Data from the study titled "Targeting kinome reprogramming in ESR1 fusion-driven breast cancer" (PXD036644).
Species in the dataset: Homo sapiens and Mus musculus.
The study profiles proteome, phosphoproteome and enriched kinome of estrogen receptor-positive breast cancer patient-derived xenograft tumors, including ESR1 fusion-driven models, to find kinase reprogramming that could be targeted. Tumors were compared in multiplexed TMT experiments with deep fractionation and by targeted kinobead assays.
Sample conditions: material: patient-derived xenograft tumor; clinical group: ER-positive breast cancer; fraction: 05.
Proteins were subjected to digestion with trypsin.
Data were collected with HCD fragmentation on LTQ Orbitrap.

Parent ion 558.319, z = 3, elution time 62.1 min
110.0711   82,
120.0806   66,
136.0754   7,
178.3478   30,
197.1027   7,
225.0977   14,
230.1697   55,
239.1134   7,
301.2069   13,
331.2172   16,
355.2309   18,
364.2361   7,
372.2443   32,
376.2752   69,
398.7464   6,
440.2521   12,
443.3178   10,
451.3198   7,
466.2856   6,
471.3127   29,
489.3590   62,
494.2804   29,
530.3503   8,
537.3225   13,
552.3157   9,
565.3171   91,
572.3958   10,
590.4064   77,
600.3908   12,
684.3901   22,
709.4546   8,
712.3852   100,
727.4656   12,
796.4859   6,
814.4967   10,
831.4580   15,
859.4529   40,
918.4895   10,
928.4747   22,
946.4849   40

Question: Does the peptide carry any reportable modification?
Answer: Yes, as follows: a TMT 6/10/11-plex tag on the N-terminus and a TMT 6/10/11-plex tag on K10.

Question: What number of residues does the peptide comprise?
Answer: The peptide has 10 residues.

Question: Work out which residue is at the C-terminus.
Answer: Lysine [K].

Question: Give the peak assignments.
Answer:
m/z 110.0711: imm H
m/z 120.0806: imm F
m/z 136.0754: imm Y
m/z 197.1027: internal SH-CO
m/z 225.0977: internal SH
m/z 230.1697: whole tag
m/z 239.1134: internal HT
m/z 331.2172: b1
m/z 355.2309: y4-H2O^2
m/z 364.2361: y4^2
m/z 376.2752: y1
m/z 398.7464: y5-H2O^2
m/z 466.2856: a2
m/z 489.3590: y2
m/z 494.2804: b2
m/z 537.3225: a3
m/z 552.3157: precursor-H2O^3
m/z 565.3171: b3
m/z 572.3958: y3-H2O
m/z 590.4064: y3
m/z 684.3901: a4
m/z 709.4546: y4-H2O
m/z 712.3852: b4
m/z 727.4656: y4
m/z 796.4859: y5-H2O
m/z 814.4967: y5
m/z 831.4580: a5
m/z 859.4529: b5
m/z 918.4895: a6
m/z 928.4747: b6-H2O
m/z 946.4849: b6

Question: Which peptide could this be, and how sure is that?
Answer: [+229.1629]-TYAFFSHTIK[+229.1629] 99%